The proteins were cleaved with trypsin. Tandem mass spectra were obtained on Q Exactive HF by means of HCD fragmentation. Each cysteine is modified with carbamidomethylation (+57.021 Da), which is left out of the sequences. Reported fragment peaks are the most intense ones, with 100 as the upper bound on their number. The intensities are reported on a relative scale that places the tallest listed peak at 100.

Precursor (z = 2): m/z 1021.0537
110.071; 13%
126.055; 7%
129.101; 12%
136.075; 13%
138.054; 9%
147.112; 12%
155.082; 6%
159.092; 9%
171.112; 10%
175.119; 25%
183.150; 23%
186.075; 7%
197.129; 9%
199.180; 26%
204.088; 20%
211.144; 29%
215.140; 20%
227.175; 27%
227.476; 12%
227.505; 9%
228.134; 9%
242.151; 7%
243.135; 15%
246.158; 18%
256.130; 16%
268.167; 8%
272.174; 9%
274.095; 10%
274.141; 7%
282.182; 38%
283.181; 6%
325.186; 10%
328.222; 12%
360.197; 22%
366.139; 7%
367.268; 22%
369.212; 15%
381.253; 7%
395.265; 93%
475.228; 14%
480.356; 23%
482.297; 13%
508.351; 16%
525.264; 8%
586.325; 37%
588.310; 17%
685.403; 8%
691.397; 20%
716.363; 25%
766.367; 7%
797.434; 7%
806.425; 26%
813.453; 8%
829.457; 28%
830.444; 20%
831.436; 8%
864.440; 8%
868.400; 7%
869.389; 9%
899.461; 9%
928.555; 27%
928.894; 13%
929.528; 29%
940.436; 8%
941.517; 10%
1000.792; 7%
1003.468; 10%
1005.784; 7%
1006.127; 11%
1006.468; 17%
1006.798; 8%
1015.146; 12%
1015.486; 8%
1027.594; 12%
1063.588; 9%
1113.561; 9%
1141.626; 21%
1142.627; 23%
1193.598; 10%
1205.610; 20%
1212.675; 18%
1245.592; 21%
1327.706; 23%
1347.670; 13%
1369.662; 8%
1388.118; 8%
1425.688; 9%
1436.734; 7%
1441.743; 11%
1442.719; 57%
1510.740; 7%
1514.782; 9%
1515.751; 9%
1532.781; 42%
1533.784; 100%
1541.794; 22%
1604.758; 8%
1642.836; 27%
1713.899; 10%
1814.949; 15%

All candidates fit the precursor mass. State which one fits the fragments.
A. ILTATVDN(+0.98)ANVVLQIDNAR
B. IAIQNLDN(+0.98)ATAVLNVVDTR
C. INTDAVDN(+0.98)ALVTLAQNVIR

A fits best. Tally of matched b and y ions: 19 for A, 1 for B and 2 for C.

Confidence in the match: 0.95
Fragment ions:
mz,ion
1442.719,y13
829.457,y7
1642.836,y15
227.175,b2
199.180,a2
716.363,y6
175.119,y1
1327.706,y12
1142.627,y10 13C
1541.794,y14
360.197,y3
1141.626,y10
246.158,y2
1212.675,y11
588.310,y5
256.130,internal TAT-H2O
1814.949,y17
475.228,y4
482.297,b5-H2O
328.222,b3
1027.594,y9
1713.899,y16
1425.688,y13-NH3
1113.561,b11
899.461,y17-NH3²⁺
381.253,b4-H2O
274.141,internal TAT